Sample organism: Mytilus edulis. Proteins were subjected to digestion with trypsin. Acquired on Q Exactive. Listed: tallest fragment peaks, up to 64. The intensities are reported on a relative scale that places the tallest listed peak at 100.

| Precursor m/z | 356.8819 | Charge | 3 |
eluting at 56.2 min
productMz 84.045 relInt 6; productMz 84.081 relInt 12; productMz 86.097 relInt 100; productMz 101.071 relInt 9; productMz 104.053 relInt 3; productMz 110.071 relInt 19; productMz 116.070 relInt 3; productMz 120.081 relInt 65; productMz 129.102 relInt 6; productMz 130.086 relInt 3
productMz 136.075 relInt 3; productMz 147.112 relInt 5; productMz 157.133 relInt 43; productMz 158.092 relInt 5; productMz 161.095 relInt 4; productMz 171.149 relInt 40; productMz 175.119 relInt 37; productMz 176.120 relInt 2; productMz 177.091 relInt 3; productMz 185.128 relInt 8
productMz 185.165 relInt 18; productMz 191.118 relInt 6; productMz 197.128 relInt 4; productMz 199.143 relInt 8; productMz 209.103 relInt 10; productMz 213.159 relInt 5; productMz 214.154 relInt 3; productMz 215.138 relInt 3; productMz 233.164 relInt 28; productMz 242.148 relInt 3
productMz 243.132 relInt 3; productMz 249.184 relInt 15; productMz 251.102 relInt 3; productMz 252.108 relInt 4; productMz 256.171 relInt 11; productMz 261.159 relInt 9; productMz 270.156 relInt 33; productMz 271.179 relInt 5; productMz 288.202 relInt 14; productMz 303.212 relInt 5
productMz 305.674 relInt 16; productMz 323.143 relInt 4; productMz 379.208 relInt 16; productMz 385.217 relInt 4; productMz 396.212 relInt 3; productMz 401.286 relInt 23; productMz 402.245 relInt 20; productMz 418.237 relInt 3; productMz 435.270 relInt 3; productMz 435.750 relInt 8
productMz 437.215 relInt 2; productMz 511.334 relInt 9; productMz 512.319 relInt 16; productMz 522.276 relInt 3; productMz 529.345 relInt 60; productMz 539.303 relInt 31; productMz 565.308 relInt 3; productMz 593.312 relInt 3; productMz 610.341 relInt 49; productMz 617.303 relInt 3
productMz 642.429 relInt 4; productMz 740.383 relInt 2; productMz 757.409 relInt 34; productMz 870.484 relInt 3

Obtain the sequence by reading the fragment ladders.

The precursor ion (m/z 356.8819, charge 3+) has a neutral mass of 1067.624 Da.

Start at 19.018 (water plus a proton) and follow the y series from the C-terminus:
y1 175.119: +156.101 = R
y2 288.202: +113.083 = L/I
y3 402.245: +114.043 = N
y4 539.303: +137.058 = H
y5 610.341: +71.038 = A
y6 757.409: +147.068 = F
Delta (MH+ - last y): 311.22 = a gap of unknown composition

Putting the steps together: (311.22 Da)FAHNLR. This is not a full sequence. L stands for leucine or isoleucine, which have the same mass.

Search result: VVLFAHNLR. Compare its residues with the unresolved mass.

VVL weighs 311.221, for the gap of 311.22.
Total: 1067.624 Da calculated, 1067.624 Da from the precursor.

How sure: 99%
Peak identities:
imm(L/I) 86.10
imm(H) 110.07
imm(F) 120.08
y1-NH3 158.09
a2 171.15
y1 175.12
internal VL-CO 185.17
b2 199.14
internal AH 209.10
internal VL 213.16
internal LF-CO 233.16
internal HN 252.11
internal LF 261.16
y4++ 270.16
y2-NH3 271.18
y2 288.20
y5++ 305.67
internal AHN 323.14
y6++ 379.21
y3-NH3 385.22
y3 402.25
y7++ 435.75
b5-H2O 512.32
y4-NH3 522.28
y4 539.30
y5-NH3 593.31
y5 610.34
y6-NH3 740.38
y6 757.41